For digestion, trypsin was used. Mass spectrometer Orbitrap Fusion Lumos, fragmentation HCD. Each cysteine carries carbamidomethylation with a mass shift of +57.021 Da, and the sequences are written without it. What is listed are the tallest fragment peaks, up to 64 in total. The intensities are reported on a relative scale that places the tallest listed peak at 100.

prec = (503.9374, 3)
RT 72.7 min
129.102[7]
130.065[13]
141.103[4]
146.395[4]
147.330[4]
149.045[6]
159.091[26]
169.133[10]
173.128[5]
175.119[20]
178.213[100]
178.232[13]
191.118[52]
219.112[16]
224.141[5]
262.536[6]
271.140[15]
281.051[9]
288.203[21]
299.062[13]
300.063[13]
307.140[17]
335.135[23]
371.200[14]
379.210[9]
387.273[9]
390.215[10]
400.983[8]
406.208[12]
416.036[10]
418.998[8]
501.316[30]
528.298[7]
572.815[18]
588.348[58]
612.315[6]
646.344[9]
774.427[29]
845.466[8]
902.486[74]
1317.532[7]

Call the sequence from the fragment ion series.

The precursor, m/z 503.9374 with charge state 3+, has neutral mass 1508.790 Da.

y series, reading in from the C-terminus, initial value water plus a proton (19.018):
y1 175.119: +156.101 = R
y2 288.203: +113.084 = L/I
y3 387.273: +99.070 = V
y4 501.316: +114.043 = N
y5 588.348: +87.032 = S
y6 774.427: +186.079 = W
y7 845.466: +71.039 = A
y8 902.486: +57.020 = G
Delta (MH+ - last y): 607.31 = residues left unassigned

So far the sequence reads [607.31]GAWSNVLR, with masses in place of the unread parts. L = Leu or Ile.

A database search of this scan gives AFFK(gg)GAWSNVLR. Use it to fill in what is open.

Gap 607.31 -> AFFK(gg) (607.312)
The whole peptide comes to 1508.789 Da, against 1508.790 measured.

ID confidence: 0.99
Peak identities: 902.486 is y8, 588.348 is y5, 191.118 is a2, 501.316 is y4, 774.427 is y6, 159.091 is imm(W), 288.203 is y2, 175.119 is y1, 572.815 is y9^2, 219.112 is b2, 390.215 is internal FK(gg), 646.344 is y10^2, 387.273 is y3, 845.466 is y7